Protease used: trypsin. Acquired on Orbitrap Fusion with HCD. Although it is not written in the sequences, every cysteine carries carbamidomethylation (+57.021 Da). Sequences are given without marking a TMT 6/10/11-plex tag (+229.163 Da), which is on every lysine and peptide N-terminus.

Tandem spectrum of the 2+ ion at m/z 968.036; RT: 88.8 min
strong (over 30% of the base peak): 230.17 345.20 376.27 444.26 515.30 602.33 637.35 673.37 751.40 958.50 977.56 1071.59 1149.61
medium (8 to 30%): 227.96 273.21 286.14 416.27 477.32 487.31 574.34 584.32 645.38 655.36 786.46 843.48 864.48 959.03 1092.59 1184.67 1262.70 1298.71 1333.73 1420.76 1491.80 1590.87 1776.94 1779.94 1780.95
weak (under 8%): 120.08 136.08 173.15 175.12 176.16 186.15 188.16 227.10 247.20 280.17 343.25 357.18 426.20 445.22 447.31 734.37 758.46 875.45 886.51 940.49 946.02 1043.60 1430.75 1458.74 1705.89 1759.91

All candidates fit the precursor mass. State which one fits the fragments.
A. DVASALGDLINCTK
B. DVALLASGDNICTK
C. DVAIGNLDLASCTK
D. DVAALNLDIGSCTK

Option A. The number of matched b and y ions is 25 for A, 13 for B, 11 for C and 11 for D.

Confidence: secure
Fragment ions:
230.17: whole tag
286.14: int LGD
345.20: b(1)
357.18: int ALGD
376.27: y(1)
416.27: a(2)
444.26: b(2)
477.32: y(2)
487.31: a(3)
515.30: b(3)
574.34: a(4)
584.32: b(4)-H2O
602.33: b(4)
637.35: y(3)
645.38: a(5)
655.36: b(5)-H2O
673.37: b(5)
734.37: y(4)-NH3
751.40: y(4)
758.46: a(6)
786.46: b(6)
843.48: b(7)
864.48: y(5)
940.49: b(8)-H2O
958.50: b(8)
959.03: p-H2O 2+
977.56: y(6)
1043.60: a(9)
1071.59: b(9)
1092.59: y(7)
1149.61: y(8)
1184.67: b(10)
1262.70: y(9)
1298.71: b(11)
1333.73: y(10)
1420.76: y(11)
1430.75: a(12)
1458.74: b(12)
1491.80: y(12)
1590.87: y(13)